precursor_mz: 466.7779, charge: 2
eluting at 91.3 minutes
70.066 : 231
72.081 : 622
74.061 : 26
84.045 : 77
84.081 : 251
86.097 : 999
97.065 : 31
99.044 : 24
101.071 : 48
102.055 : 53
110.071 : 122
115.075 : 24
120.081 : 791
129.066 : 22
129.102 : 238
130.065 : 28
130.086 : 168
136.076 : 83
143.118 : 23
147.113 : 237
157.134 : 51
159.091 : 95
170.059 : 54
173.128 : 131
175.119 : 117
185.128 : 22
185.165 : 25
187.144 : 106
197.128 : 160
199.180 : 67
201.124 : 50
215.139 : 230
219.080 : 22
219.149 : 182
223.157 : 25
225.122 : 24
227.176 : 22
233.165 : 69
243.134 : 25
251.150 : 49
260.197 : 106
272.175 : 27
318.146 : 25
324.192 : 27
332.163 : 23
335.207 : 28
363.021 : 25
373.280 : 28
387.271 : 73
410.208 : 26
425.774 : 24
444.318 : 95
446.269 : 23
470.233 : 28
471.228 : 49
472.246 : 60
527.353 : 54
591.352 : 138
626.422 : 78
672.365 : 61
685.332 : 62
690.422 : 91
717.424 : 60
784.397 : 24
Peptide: ELVM[Oxidation]ALLK (confidence 99%)
Molecular formula: C42H77N9O12S
Precursor mass error: +0.0 ppm
Intensity explained: 56%
Backbone bonds with an ion: 6 of 7
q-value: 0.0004
Protein's organism: Mus musculus
Neutral mass: 931.541 Da
Order not fixed by the main ion series: E1-L2
Ions assigned:
Imm-V	72.081
Imm-E-H2O	84.045
Imm-K-NH3	84.081
Imm-L/I	86.097
a1	102.055
y1-H2O	129.102
y1-NH3	130.086
y1	147.113
int. AL-CO	157.134
int. AL	185.128
int. LL-CO	199.180
a2	215.139
int. M[Oxidation]A	219.080
b2-H2O	225.122
int. LL	227.176
b2	243.134
y2	260.197
int. VM[Oxidation]A	318.146
b3-H2O	324.192
int. M[Oxidation]AL	332.163
y3	373.280
y4	444.318
b4-H2O	471.228
y5-CH4SO	527.353
y5	591.352
y6-CH4SO	626.422
y6	690.422

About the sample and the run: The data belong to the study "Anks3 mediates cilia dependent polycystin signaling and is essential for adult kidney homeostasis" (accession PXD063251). The biological source of the sample is Mus musculus. The sample: strain: Pkd1 flox/flox; Pax8rtTA; TetOCre; material: primary kidney cell culture; extract: anti-Anks3 immunoprecipitate, 75 kDa gel band. Digestion protease: trypsin. Data acquired on Q Exactive Plus.